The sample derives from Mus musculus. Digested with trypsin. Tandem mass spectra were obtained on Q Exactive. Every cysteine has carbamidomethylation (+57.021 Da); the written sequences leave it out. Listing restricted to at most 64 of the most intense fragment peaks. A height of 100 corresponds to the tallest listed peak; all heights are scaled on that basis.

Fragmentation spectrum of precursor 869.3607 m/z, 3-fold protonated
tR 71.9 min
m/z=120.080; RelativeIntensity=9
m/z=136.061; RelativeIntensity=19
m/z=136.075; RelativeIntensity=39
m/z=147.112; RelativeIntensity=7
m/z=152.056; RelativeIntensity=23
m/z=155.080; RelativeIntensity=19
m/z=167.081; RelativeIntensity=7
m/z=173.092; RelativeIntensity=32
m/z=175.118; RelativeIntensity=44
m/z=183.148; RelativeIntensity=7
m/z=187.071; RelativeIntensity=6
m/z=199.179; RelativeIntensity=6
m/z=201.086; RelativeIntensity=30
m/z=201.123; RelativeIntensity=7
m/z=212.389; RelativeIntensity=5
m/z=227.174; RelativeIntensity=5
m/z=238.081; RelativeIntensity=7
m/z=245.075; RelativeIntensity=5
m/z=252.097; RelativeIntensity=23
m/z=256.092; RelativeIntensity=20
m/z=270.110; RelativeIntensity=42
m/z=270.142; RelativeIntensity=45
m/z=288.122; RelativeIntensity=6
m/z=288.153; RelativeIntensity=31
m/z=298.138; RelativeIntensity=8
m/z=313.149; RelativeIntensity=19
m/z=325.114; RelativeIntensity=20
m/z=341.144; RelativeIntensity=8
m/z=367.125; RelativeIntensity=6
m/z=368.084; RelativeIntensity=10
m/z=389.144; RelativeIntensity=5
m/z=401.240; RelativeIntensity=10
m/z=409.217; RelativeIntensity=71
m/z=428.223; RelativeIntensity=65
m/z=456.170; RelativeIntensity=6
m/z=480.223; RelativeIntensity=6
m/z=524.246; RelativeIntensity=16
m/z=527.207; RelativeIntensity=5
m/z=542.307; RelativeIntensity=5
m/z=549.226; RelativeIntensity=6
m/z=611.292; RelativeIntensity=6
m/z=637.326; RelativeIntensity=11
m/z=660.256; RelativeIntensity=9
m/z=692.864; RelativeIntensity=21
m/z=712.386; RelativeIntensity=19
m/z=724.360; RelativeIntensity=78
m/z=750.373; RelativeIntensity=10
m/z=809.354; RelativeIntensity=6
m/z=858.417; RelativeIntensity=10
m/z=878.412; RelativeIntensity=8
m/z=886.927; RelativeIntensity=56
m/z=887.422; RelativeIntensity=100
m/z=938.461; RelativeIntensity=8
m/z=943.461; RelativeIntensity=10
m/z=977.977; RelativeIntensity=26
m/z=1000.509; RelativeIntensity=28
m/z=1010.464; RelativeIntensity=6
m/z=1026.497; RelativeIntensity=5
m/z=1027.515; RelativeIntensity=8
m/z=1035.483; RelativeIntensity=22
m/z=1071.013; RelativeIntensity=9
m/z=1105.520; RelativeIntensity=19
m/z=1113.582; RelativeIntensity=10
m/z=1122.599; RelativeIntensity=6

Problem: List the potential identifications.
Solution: {"AES[+79.9663]ADS[+79.9663]LGSEDRDLLYSIDAYR": "99%"}

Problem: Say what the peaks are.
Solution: y_7 887.422; y_6 724.360; y_3 409.217; y_15^2 886.927; y_1 175.118; b_3-H3PO4 270.110; Y immonium 136.075; a_2 173.092; b_2 201.086; y_8 1000.509; y_17-H3PO4^2 977.977; y_18-H3PO4^2 1035.483; y_11^2 692.864; y_4 524.246; y_5 637.326; y_16^2 943.461; y_14^2 858.417; y_12^2 750.373; y_9 1113.582; b_3 368.084; y_19-H3PO4^2 1071.013; b_4-H3PO4 341.144; y_15-NH3^2 878.412; int. SI 201.123; b_5-H3PO4 456.170; int. AD 187.071; int. LL-CO 199.179; int. ED 245.075; int. LL 227.174

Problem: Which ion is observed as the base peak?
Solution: m/z 887.422 is assigned as y_7, that is, the last 7 residues (YSIDAYR), charge 1+.

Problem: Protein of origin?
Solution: Anillin (Anln, Q8K298), residues 651 to 672.